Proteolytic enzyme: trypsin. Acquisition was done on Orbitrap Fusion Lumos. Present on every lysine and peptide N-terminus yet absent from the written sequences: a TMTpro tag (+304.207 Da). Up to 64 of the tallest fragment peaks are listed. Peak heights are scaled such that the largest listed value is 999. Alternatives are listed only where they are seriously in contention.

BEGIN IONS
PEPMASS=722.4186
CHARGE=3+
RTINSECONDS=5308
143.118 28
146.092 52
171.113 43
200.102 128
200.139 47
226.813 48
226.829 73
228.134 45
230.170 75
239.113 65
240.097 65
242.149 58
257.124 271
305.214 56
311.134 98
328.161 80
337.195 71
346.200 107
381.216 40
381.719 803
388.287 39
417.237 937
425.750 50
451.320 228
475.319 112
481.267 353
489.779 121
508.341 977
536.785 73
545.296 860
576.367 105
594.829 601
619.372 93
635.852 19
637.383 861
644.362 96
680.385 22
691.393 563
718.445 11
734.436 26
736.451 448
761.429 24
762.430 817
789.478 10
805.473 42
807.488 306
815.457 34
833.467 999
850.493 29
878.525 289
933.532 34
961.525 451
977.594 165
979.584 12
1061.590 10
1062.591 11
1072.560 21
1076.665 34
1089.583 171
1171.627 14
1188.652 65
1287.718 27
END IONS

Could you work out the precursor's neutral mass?
Computed: 2164.234 Da. Method: (m/z − 1.00728) × 3.

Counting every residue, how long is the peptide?
It contains 16 residues.

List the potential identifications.
GLTDAAQQVVAAVEGK
Confidence: near certain

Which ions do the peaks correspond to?
ion	m/z
internal VA-CO	143.118
internal VA	171.113
internal AQ	200.102
internal QV-CO	200.139
internal QV	228.134
internal VAA	242.149
internal QQ	257.124
whole tag	305.214
internal AQQ	328.161
y1	451.320
b2	475.319
y2	508.341
b3	576.367
y3-H2O	619.372
y3	637.383
b4	691.393
y4-H2O	718.445
a5	734.436
y4	736.451
b5	762.430
y5-H2O	789.478
a6	805.473
y5	807.488
b6-H2O	815.457
b6	833.467
y6	878.525
a7	933.532
b7	961.525
y7	977.594
a8	1061.590
a8+i	1062.591
b8-NH3	1072.560
y8	1076.665
b8	1089.583
b9-NH3	1171.627
b9	1188.652
b10	1287.718